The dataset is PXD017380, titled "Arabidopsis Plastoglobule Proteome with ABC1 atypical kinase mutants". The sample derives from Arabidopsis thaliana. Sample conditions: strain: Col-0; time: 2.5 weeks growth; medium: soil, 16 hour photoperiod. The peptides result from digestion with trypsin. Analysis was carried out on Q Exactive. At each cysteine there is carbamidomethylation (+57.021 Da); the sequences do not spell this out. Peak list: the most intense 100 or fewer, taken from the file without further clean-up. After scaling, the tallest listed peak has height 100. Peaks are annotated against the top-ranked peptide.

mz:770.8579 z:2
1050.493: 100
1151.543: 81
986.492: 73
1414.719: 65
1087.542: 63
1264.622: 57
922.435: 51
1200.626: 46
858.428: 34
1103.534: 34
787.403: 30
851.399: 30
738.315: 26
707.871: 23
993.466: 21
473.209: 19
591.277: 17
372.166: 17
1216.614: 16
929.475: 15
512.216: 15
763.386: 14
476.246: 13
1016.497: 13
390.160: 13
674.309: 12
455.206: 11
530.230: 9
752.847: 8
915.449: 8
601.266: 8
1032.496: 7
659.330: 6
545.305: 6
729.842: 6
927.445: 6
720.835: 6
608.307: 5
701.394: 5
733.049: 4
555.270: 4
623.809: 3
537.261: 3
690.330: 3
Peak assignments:
y(4): 476.246
y(5) +D: 591.277
y(6) +M[Oxidation]: 738.315
y(7) +L: 851.399
y(8) +A: 922.435
y(9) +A: 993.466
y(10) +G: 1050.493
y(11) +T: 1151.543
y(12) +L: 1264.622
y(7)-CH4SO: 787.403
y(9)-CH4SO: 929.475
y(10)-CH4SO: 986.492
y(10)-H2O: 1032.496
y(11)-CH4SO: 1087.542
y(12)-CH4SO: 1200.626
y(12)-H2O++: 623.809
b(3)-H2O: 372.166
b(4)-H2O: 473.209
b(5)-H2O: 530.230
b(6)-H2O: 601.266
Proposed peptides:
1. EM[Oxidation]LTGAALM[Oxidation]DEATR [99%]
Modified residues: oxidation on M2 and oxidation on M9; Calculated monoisotopic mass: 1539.6909 Da; Precursor mass error: +6.7 ppm; Intensity explained: 68%; Bond coverage: 9 of 13; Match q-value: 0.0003; Order not shown by the fragments: E1-M2, E11-R14